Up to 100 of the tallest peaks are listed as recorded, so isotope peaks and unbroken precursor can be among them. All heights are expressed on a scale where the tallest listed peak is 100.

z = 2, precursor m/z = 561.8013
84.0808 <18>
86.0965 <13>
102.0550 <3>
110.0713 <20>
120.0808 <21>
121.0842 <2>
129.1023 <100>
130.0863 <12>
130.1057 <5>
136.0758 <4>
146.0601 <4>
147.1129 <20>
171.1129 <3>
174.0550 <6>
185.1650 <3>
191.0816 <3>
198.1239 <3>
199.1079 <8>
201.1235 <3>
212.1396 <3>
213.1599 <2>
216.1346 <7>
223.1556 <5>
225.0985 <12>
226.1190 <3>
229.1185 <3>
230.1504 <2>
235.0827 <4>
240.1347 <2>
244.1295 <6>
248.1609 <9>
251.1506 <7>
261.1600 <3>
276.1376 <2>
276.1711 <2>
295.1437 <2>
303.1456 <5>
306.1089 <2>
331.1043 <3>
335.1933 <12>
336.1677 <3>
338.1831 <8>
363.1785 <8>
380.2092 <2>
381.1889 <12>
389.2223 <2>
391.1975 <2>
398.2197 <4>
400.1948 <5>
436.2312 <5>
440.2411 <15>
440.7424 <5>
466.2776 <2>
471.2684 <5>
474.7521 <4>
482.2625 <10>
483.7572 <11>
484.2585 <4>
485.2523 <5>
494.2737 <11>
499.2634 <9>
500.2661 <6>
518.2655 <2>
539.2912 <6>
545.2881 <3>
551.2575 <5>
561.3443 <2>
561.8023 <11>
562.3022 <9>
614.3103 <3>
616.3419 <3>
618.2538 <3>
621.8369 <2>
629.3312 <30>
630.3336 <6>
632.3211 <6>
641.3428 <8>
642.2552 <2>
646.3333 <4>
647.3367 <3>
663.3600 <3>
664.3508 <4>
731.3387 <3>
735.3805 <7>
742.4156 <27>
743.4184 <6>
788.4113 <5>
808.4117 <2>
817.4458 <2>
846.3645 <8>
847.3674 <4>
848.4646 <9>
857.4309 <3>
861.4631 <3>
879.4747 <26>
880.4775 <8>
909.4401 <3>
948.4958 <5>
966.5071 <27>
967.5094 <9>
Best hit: unassigned
Measured neutral mass: 1121.588 Da

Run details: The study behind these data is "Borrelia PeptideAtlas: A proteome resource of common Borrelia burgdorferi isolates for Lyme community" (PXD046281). The biological source of the sample is Borreliella burgdorferi. Sample conditions: run type: fraction series; strain: B31-5A4; extract: total proteome, high pH reversed-phase fractionation; fraction: fraction 11.